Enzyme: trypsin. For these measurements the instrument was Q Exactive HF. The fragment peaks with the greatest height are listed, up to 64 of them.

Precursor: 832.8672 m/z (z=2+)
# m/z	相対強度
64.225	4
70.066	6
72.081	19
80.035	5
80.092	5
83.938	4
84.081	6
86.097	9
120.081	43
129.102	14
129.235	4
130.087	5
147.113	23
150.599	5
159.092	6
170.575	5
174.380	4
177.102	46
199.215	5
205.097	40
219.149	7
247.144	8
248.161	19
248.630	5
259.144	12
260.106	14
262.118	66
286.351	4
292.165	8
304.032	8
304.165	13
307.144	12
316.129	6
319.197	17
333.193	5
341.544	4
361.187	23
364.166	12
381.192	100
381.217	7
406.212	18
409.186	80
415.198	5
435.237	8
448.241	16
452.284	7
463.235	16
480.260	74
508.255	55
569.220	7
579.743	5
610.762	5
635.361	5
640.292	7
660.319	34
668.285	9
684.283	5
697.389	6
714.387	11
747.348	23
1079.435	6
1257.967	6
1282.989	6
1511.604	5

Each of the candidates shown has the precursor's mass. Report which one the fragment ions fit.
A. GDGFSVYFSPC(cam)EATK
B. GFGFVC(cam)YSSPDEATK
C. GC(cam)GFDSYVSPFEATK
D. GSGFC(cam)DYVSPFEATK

B, that is, GFGFVC(cam)YSSPDEATK. Matched b and y ions by option: 4 for A, 11 for B, 4 for C and 4 for D.

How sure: firm, 99%
Peak assignments: 147.113 = y1 | 248.161 = y2 | 319.197 = y3 | 448.241 = y4 | 660.319 = y6 | 747.348 = y7 | 205.097 = b2 | 262.118 = b3 | 409.186 = b4 | 508.255 = b5 | 668.285 = b6 | 129.102 = y1-H2O | 130.087 = y1-NH3 | 177.102 = a2 | 381.192 = a4 | 480.260 = a5 | 640.292 = a6 | 219.149 = int. FV-CO | 247.144 = int. FV | 260.106 = int. VC(cam) | 304.165 = int. GFV | 70.066 = immonium P | 72.081 = immonium V | 84.081 = immonium K-NH3 | 120.081 = immonium F